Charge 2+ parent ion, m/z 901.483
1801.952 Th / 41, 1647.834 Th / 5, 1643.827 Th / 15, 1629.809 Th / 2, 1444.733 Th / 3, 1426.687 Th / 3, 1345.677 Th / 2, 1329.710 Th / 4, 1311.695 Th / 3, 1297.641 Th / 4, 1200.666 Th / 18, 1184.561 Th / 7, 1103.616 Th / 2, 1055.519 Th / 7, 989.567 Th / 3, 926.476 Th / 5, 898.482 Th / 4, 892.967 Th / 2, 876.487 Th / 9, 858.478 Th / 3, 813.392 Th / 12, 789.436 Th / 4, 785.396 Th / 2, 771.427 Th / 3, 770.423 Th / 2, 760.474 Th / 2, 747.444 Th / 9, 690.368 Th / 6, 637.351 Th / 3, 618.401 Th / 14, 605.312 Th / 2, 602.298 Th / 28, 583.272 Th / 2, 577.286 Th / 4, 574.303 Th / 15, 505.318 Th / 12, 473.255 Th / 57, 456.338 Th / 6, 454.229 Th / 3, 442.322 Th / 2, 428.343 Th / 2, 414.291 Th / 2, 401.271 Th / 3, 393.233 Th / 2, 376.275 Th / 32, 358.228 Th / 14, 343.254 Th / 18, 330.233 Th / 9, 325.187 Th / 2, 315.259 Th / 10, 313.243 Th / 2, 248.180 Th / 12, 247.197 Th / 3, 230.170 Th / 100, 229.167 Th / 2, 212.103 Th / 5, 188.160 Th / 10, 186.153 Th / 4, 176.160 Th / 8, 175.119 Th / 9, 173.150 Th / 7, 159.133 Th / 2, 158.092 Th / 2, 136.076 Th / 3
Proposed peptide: [TMT6plex]-QDEPNIEELEK[TMT6plex]
Confidence: 99%
Also possible: none
Modified residues: a TMT 6/10/11-plex tag on the N-terminus and a TMT 6/10/11-plex tag on K11
Formula: C72[13C]8H130N16[15N]2O28
Theoretical neutral mass: 1800.9511 Da
Bonds covered: 10 of 10
Residues the ladder does not order: none
Explained peaks: 376.275 is y1; 505.318 is y2; 618.401 is y3; 747.444 is y4; 876.487 is y5; 989.567 is y6; 1103.616 is y7; 1200.666 is y8; 1329.710 is y9; 1444.733 is y10; 358.228 is b1; 473.255 is b2; 602.298 is b3; 813.392 is b5; 926.476 is b6; 1055.519 is b7; 1184.561 is b8; 1297.641 is b9; 1426.687 is b10; 858.478 is y5-18; 1311.695 is y9-18; 330.233 is a1; 574.303 is a3; 785.396 is a5; 898.482 is a6; 892.967 is precursor-17(2+); 1801.952 is precursor; 212.103 is internal-PN; 325.187 is internal-PNI; 454.229 is internal-EPNI; 583.272 is internal-PNIEE; 230.170 is tag ion

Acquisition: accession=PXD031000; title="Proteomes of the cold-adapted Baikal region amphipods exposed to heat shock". The study compares the proteome response to acute heat shock in three amphipod species, two cold-adapted endemics and one widespread Holarctic species. Animals acclimated at 6 °C were exposed to 24.6 °C or kept at 6 °C for 24 h, with additional pre-exposure controls and a pooled reference, multiplexed by TMT 10-plex labelling. Recorded for this sample: organism: Eulimnogammarus cyaneus; material: whole body; mixed conditions: heat shock (24.6 °C, 24 h), control 6 °C before and after exposition, pooled reference. Digestion enzyme: trypsin. Instrument for these spectra: Q Exactive. Processing: isotope clusters collapsed and converted to charge 1; other peaks left as measured.